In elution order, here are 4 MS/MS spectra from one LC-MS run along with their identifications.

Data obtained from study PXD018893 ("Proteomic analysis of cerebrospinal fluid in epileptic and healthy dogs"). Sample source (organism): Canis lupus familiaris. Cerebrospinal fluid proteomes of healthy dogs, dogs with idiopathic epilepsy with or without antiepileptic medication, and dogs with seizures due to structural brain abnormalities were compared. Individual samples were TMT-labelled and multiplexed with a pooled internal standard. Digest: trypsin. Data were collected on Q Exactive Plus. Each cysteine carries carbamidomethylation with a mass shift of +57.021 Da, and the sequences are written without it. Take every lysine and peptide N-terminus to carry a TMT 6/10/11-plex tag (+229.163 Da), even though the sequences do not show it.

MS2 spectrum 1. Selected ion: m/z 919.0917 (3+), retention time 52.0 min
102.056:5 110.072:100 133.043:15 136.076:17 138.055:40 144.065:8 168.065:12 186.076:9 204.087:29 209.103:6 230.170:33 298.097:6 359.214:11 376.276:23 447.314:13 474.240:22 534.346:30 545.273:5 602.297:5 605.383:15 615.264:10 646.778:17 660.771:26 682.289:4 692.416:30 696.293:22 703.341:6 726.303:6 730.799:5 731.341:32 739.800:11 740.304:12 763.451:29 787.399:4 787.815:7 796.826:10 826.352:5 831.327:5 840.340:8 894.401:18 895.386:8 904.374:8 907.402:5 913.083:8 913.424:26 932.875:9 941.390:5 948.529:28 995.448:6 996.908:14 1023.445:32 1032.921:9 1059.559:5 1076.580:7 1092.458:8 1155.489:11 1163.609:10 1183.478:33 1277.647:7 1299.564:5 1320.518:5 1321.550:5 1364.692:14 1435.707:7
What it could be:
1. EDAGEYECHASNSQGQASASAK	near certain, 99%
Error: -0.9 ppm
Backbone bonds with an ion: 21 of 21
Peak assignments:
ion	m/z
immonium E	102.056
immonium H	110.072
immonium C(cam)	133.043
immonium Y	136.076
HA internal	209.103
cleaved tag	230.170
CH internal	298.097
b1	359.214
y1	376.276
y2	447.314
b2	474.240
y3	534.346
b3	545.273
b4	602.297
y4	605.383
b9 2+	660.771
y5	692.416
b10 2+	696.293
a5	703.341
b11-H2O 2+	730.799
b5	731.341
b11 2+	739.800
b11 2+ isotope	740.304
y6	763.451
b12-H2O 2+	787.815
b12 2+	796.826
b13-H2O 2+	831.327
b13 2+	840.340
b6	894.401
b14 2+	904.374
prec-H2O 3+	913.083
prec-NH3 3+	913.424
b15 2+	932.875
y8	948.529
a7	995.448
b16 2+	996.908
b7	1023.445
y9-NH3	1059.559
y9	1076.580
y10	1163.609
b8	1183.478
y11	1277.647
b9	1320.518
y12	1364.692
y13	1435.707

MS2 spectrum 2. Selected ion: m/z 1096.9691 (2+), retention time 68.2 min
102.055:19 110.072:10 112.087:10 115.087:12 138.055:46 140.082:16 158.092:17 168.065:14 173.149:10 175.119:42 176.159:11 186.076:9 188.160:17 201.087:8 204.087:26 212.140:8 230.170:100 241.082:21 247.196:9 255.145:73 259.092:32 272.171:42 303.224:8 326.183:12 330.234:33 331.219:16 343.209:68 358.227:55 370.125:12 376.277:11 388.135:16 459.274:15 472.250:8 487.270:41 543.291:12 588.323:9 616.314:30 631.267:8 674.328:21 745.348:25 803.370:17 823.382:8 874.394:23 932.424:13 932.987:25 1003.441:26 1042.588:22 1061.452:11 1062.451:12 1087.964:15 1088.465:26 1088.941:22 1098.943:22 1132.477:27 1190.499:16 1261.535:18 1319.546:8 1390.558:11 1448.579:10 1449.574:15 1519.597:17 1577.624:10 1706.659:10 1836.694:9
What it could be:
1. QEEEEEEEEEMAEAPR	near certain, 99%
Error: -1.3 ppm
Backbone bonds with an ion: 15 of 15
Peak assignments:
ion	m/z
immonium E	102.055
immonium R-NH3	112.087
y1-NH3	158.092
y1	175.119
AE internal	201.087
cleaved tag	230.170
EE-H2O internal	241.082
y2-NH3	255.145
EE internal	259.092
y2	272.171
y3-NH3	326.183
a1	330.234
y3	343.209
b1	358.227
EEE-H2O internal	370.125
EEE internal	388.135
a2	459.274
y4	472.250
b2	487.270
y5	543.291
a3	588.323
b3	616.314
y6	674.328
b4	745.348
y7	803.370
b5	874.394
y8	932.424
b6	1003.441
y9	1061.452
y9 isotope	1062.451
prec-H2O 2+	1087.964
prec-NH3 2+	1088.465
b7	1132.477
y10	1190.499
b8	1261.535
y11	1319.546
b9	1390.558
y12	1448.579
y12 isotope	1449.574
b10	1519.597
y13	1577.624
y14	1706.659

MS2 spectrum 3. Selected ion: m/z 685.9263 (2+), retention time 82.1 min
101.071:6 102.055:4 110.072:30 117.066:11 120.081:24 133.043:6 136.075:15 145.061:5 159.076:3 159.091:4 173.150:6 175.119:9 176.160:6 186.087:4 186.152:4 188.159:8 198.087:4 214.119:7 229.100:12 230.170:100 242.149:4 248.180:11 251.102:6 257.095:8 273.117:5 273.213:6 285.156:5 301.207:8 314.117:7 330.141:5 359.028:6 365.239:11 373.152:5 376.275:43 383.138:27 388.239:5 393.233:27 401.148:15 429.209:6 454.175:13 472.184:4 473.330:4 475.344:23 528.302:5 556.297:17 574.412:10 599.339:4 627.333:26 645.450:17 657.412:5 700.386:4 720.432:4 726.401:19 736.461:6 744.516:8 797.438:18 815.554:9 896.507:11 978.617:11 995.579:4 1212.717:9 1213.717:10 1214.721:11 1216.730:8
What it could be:
1. YYAVAVVK	near certain, 99%
Error: +0.4 ppm
Backbone bonds with an ion: 7 of 7
Peak assignments:
ion	m/z
immonium Y	136.075
cleaved tag	230.170
AVA internal	242.149
a1	365.239
y1	376.275
b1	393.233
y2	475.344
a2	528.302
b2	556.297
y3	574.412
a3	599.339
b3	627.333
y4	645.450
b4	726.401
y5	744.516
b5	797.438
y6	815.554
b6	896.507
y7	978.617
b7	995.579

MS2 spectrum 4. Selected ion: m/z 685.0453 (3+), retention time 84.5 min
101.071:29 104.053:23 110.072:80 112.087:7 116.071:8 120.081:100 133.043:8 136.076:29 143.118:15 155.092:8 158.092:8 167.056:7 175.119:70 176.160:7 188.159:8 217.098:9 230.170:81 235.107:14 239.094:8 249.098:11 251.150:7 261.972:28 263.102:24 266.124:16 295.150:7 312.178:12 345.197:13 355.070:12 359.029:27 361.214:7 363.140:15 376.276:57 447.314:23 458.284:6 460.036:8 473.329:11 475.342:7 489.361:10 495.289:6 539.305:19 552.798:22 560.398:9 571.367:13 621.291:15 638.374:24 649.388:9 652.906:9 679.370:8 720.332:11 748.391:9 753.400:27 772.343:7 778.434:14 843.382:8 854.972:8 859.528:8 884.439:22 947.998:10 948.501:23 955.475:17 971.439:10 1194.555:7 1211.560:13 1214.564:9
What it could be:
1. DLLFRDDTQCLAK	near certain, 99%
Error: +3.0 ppm
Backbone bonds with an ion: 8 of 12
Peak assignments:
ion	m/z
immonium Q	101.071
immonium R-NH3	112.087
immonium F	120.081
immonium C(cam)	133.043
cleaved tag	230.170
b1	345.197
y1	376.276
y2	447.314
b2	458.284
b6 2+	495.289
b7 2+	552.798
y3	560.398
b3	571.367
prec-NH3 3+	679.370
y12 2+	854.972